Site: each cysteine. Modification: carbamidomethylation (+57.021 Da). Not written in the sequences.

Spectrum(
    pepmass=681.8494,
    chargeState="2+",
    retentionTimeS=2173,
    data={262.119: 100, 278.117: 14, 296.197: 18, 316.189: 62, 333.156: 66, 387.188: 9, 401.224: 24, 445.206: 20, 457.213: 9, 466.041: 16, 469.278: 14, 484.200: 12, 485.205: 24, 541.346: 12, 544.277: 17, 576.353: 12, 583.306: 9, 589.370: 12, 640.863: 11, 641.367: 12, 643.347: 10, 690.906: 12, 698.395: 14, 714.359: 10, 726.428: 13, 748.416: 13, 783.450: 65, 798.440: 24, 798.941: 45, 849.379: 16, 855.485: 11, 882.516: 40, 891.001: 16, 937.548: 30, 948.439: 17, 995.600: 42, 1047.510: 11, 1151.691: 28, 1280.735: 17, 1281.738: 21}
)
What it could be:
* QEFPFAEVVPIS: likely, 65%
Ions assigned: 316.189 = y3 | 485.205 = b4-17 | 948.439 = b8 | 849.379 = b7 | 1047.510 = b9

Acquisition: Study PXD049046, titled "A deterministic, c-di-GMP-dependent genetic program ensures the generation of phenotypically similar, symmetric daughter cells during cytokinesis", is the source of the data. The sample is from Myxococcus xanthus. Conditions of this sample: material: cells; treatment: biotin 100 µM and cephalexin 35 µg/ml; time: 4 h; medium: 1% CTT liquid medium; extract: streptavidin enrichment of biotinylated proteins, on-bead tryptic digest. The proteins were cleaved with trypsin. Instrument = Orbitrap Exploris 480; fragmentation = HCD.